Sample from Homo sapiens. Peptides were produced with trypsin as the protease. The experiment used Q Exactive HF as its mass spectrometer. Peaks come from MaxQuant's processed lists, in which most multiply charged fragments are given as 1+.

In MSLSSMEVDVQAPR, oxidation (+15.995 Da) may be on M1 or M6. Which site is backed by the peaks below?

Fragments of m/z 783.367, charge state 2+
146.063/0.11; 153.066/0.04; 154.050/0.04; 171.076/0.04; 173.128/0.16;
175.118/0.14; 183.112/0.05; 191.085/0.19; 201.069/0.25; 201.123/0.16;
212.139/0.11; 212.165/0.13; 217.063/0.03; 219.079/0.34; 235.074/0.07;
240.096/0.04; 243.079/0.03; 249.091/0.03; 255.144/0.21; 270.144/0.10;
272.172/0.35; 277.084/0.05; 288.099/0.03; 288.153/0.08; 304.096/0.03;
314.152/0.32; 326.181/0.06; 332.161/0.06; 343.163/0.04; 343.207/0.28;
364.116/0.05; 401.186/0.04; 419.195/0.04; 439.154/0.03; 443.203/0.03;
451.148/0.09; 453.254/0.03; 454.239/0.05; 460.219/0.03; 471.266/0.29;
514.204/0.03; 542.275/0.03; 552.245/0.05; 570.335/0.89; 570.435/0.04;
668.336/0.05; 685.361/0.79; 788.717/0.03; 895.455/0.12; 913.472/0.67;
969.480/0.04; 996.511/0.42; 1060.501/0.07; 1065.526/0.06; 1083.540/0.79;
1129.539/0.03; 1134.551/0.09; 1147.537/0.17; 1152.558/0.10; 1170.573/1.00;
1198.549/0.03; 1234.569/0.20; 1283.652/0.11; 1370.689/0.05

The modification must be on M6, not on M1, to fit b2 at 219.079, y10 at 1147.537 and y11 at 1234.569. Assigned site M6: MSLSSM(ox)EVDVQAPR.

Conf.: firm
Fragment assignments:
- 1170.573: y11-CH4SO
- 570.335: y5
- 685.361: y6
- 1083.540: y10-CH4SO
- 913.472: y8
- 996.511: y9-CH4SO
- 272.172: y2
- 219.079: b2
- 314.152: b3-H2O
- 471.266: y4
- 343.207: y3
- 201.069: b2-H2O
- 255.144: y2-NH3
- 1234.569: y11
- 191.085: a2
- 1147.537: y10
- 201.123: int SL
- 173.128: int SL-CO
- 175.118: y1
- 895.455: y8-H2O
- 1283.652: y12-CH4SO
- 270.144: int SLS-H2O
- 451.148: int SSM(ox)E
- 288.153: int SLS
- 235.074: int SM(ox)
- 1060.501: y9
- 326.181: y3-NH3
- 332.161: b3
- 668.336: y6-NH3
- 454.239: y4-NH3
- 277.084: int M(ox)E
- 364.116: int SM(ox)E
- 183.112: int SL-H2O
- 1370.689: y13-CH4SO
- 401.186: b4-H2O
- 419.195: b4
- 453.254: y4-H2O
- 249.091: int M(ox)E-CO
- 217.063: int SM(ox)-H2O